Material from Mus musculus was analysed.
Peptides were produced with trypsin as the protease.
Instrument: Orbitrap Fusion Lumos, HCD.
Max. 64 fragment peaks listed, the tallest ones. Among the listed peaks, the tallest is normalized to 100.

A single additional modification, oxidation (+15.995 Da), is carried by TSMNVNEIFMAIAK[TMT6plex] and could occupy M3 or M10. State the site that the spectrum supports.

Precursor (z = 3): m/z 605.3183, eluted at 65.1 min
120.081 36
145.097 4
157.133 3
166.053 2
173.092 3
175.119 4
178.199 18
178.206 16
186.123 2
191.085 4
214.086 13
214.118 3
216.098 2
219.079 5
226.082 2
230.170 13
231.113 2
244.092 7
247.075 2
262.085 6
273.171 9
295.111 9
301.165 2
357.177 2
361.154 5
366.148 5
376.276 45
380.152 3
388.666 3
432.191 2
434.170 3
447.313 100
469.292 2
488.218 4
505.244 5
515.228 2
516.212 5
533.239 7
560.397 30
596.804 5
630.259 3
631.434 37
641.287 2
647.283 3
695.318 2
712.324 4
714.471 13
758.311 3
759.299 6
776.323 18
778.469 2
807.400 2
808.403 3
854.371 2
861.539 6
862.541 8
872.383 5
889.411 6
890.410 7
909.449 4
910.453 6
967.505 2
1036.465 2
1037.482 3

The fragment evidence, b5 at 533.239, b7 at 776.323 and b8 at 889.411, agrees with M10 but not with M3. M10 is the modified position, so the peptide reads TSMNVNEIFM[Oxidation]AIAK[TMT6plex].

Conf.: 99%
Annotated peaks: {"immonium F": 120.081, "int. NV-CO": 186.123, "int. SM-CO": 191.085, "int. NV": 214.118, "int. NE-CO": 216.098, "int. SM": 219.079, "int. NE-H2O": 226.082, "tag ion": 230.170, "int. NE": 244.092, "int. FM[Oxidation]": 295.111, "int. NEI": 357.177, "int. FM[Oxidation]A": 366.148, "y1": 376.276, "int. SMNV": 432.191, "b4": 434.170, "y2": 447.313, "a5": 505.244, "b5-H2O": 515.228, "b5-NH3": 516.212, "b5": 533.239, "y3": 560.397, "b6-NH3": 630.259, "y4": 631.434, "b6": 647.283, "y5-CH4SO": 714.471, "b7-H2O": 758.311, "b7-NH3": 759.299, "b7": 776.323, "y5": 778.469, "y6-CH4SO": 861.539, "b8-NH3": 872.383, "b8": 889.411, "b8 isotope": 890.410}